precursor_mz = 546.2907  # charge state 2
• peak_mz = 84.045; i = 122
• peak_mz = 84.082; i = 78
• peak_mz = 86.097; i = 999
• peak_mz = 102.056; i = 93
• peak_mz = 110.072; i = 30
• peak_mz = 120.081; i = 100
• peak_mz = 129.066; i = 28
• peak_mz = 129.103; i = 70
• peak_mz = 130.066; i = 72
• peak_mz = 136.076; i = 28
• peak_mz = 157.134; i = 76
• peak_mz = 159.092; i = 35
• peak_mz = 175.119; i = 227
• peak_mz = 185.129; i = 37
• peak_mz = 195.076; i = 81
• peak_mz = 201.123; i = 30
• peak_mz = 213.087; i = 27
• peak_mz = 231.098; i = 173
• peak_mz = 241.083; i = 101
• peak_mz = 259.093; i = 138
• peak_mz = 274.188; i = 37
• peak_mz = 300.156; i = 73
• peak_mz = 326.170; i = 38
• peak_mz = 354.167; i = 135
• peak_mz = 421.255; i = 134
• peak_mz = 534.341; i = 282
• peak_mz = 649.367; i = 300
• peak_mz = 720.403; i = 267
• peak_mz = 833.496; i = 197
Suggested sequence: EELADIFVR - 0.99
PTMs: none
Molecular formula: C49H78N12O16
Bond coverage: 7 of 8
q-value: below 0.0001
Measured neutral mass: 1090.567 Da
Order taken from the database: none
Explained peaks:
m/z 175.119: y1
m/z 274.188: y2
m/z 421.255: y3
m/z 534.341: y4
m/z 649.367: y5
m/z 720.403: y6
m/z 833.496: y7
m/z 259.093: b2
m/z 241.083: b2-H2O
m/z 354.167: b3-H2O
m/z 102.056: a1
m/z 231.098: a2
m/z 157.134: int LA-CO
m/z 185.129: int LA
m/z 300.156: int LAD
m/z 84.045: imm(E-H2O)
m/z 86.097: imm(L/I)
m/z 120.081: imm(F)

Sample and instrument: Biological source: Microbacterium sp. Enzymatic digestion was performed using trypsin. Analysis was carried out on Q Exactive HF.